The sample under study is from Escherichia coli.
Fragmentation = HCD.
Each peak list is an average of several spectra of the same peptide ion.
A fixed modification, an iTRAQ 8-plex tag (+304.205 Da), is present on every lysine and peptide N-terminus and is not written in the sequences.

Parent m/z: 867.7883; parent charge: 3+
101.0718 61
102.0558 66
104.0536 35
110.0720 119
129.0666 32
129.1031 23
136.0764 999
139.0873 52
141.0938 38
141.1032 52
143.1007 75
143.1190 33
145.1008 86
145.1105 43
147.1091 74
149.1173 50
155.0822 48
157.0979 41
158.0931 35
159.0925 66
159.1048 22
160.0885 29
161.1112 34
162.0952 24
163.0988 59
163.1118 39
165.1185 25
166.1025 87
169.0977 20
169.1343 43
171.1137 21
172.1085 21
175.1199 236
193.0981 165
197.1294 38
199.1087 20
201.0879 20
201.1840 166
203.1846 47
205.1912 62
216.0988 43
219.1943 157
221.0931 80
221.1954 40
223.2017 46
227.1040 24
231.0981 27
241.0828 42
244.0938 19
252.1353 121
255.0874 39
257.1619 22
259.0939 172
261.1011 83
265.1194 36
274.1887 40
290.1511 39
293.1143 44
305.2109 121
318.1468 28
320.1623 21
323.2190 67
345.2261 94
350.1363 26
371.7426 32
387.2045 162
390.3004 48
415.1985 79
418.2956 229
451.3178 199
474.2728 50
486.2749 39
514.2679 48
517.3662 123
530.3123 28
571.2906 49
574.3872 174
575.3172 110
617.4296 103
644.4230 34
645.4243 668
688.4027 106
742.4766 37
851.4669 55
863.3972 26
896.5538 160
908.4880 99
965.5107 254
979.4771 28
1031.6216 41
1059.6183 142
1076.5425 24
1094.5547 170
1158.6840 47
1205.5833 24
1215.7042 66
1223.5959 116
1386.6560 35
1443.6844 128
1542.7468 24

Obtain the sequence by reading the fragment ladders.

Precursor (3+) at m/z 867.7883: neutral mass 2600.343 Da.

y ladder as read from the C-terminus, with water plus a proton (19.018) as the base:
y1 175.1199: +156.1021 = R
y2 274.1887: +99.0688 = V
y3 345.2261: +71.0374 = A
y4 474.2728: +129.0467 = E
y5 575.3172: +101.0444 = T
y6 688.4027: +113.0855 = L/I
y7 851.4669: +163.0642 = Y
y8 908.4880: +57.0211 = G
y9 965.5107: +57.0227 = G
y10 1094.5547: +129.0440 = E
y11 1223.5959: +129.0412 = E
y12 1386.6560: +163.0601 = Y
y13 1443.6844: +57.0284 = G
y14 1542.7468: +99.0624 = V
From the final y ion to the full peptide (MH+): 1058.60 = a gap (residues unknown)

b ions read from the N-terminal end; the starting point is a proton (1.007):
b1 418.2956: +417.2883 = L/I with the terminal +304.21
b2 517.3662: +99.0706 = V
b3 574.3872: +57.0210 = G
b4 645.4243: +71.0371 = A
b5 742.4766: +97.0523 = P
b7 896.5538: +154.0772 = a gap, perhaps G + P
b8 1059.6183: +163.0645 = Y
b9 1158.6840: +99.0657 = V
b10 1215.7042: +57.0202 = G

These steps get as far as LVGAP{154.0772}YVGYEEGGYLTEAVR, leaving the gaps open. I and L are not distinguished.

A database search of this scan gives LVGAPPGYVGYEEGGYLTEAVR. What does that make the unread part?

- PG: calculated 154.074, observed 154.0772
Peptide mass: 2600.343 Da (calculated).

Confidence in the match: secure
Peak identities: y1 175.1199; y2 274.1887; y3 345.2261; y4 474.2728; y5 575.3172; y6 688.4027; y7 851.4669; y8 908.4880; y9 965.5107; y10 1094.5547; y11 1223.5959; y12 1386.6560; y13 1443.6844; y14 1542.7468; b1 418.2956; b2 517.3662; b3 574.3872; b4 645.4243; b5 742.4766; b7 896.5538; b8 1059.6183; b9 1158.6840; b10 1215.7042; y1-NH3 158.0931; y2-NH3 257.1619; y10-H2O 1076.5425; y11-H2O 1205.5833; a1 390.3004; a4 617.4296; a8 1031.6216; internal GA-CO 101.0718; internal GA 129.0666; internal VG-CO 129.1031; internal AP-CO 141.1032; internal AV-CO 143.1190; internal PG 155.0822; internal VG 157.0979; internal AP 169.0977; internal AV 171.1137; internal GY-CO 193.0981; internal EA 201.0879; internal GY 221.0931; internal TE 231.0981; internal EE-H2O 241.0828; internal EGG 244.0938; internal PPG 252.1353; internal EE 259.0939; internal YE-CO 265.1194; internal YE 293.1143; internal PGY 318.1468; internal GYV 320.1623; internal GYE 350.1363; internal PPGY 415.1985; internal PPGYV 514.2679; internal PPGYVG 571.2906; Imm-E 102.0558; Imm-Y 136.0764; tag ion 305.2109